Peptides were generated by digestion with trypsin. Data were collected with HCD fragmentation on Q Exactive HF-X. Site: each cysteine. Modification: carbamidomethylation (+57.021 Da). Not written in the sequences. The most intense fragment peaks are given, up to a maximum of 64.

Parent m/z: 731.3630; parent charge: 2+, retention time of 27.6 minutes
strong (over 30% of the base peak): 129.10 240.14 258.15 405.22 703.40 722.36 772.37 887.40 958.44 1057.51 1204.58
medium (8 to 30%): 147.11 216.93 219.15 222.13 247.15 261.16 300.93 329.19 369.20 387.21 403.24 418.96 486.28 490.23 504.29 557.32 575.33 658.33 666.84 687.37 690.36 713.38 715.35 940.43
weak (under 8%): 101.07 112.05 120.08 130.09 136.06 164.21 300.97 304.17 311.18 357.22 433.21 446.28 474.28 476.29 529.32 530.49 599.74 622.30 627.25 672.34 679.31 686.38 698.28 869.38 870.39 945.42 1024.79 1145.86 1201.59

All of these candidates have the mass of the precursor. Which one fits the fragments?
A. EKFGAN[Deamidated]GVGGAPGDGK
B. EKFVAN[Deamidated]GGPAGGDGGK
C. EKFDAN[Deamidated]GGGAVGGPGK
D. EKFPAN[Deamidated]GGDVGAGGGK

Choose B, EKFVAN[Deamidated]GGPAGGDGGK.

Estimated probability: 99%
Assigned peaks:
imm F 120.08
y1-H2O 129.10
y1-NH3 130.09
y1 147.11
int FV-CO 219.15
b2-H2O 240.14
int FV 247.15
b2 258.15
y3 261.16
b3-H2O 387.21
b3 405.22
y5 433.21
int KFVA 446.28
a4 476.29
b4-H2O 486.28
y6 490.23
b4 504.29
b5-H2O 557.32
b5 575.33
y8 658.33
y15++ 666.84
b6-H2O 672.34
b6 690.36
y9 715.35
parent-H2O++ 722.36
y10 772.37
y11-H2O 869.38
y11-H2O isotope 870.39
y11 887.40
y12-H2O 940.43
y12 958.44
y13 1057.51
y14 1204.58